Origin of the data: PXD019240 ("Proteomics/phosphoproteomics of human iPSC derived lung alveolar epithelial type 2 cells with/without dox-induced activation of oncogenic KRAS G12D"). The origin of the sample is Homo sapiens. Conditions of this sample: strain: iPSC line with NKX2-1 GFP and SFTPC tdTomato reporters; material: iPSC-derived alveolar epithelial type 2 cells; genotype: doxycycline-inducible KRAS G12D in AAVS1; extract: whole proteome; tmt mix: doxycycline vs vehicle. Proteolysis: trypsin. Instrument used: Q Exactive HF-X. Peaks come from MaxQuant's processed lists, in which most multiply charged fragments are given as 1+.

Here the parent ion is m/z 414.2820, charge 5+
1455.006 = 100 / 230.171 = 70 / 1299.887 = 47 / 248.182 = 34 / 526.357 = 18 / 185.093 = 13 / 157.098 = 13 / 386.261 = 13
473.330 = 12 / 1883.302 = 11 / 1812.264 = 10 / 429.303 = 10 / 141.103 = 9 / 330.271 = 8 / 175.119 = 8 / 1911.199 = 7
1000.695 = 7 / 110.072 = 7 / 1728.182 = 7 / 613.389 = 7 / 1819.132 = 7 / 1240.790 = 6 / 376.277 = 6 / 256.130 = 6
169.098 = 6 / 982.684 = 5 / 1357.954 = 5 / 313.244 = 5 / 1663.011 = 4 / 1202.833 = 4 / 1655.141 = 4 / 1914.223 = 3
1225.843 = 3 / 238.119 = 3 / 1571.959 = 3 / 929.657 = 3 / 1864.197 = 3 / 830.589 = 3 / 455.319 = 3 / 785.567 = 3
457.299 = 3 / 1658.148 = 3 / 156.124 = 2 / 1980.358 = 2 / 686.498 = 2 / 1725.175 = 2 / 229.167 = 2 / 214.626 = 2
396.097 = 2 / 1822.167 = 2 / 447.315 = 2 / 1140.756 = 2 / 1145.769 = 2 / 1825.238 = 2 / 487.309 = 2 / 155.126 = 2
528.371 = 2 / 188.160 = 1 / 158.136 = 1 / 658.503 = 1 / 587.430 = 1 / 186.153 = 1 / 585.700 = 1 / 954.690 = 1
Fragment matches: a2 = 157.098, b2 = 185.093, tag ion = 230.171, b3-H2O = 238.119, b3 = 256.130, y1 = 376.277, y2-H2O = 455.319, y2 = 473.330, PAK(tmt) internal = 526.357, K(tmt)AV internal = 528.371, b4 = 613.389, y3 = 830.589, y4 = 929.657, PK(tmt)AVK(tmt) internal = 982.684, y5 = 1000.695, y6 = 1357.954, y7 = 1455.006, y8 = 1812.264, y9 = 1883.302, y10 = 1980.358
Suggested sequence: SPAK(tmt)PK(tmt)AVK(tmt)PK(tmt) (very strong, 99%)
Elemental formula: C85[13C]16H175N19[15N]4O21
Theoretical neutral mass: 2066.3751 Da
Precursor error: -0.7 ppm
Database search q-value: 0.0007
Species: Homo sapiens
Precursor neutral mass: 2066.374 Da
Order not shown by the fragments: none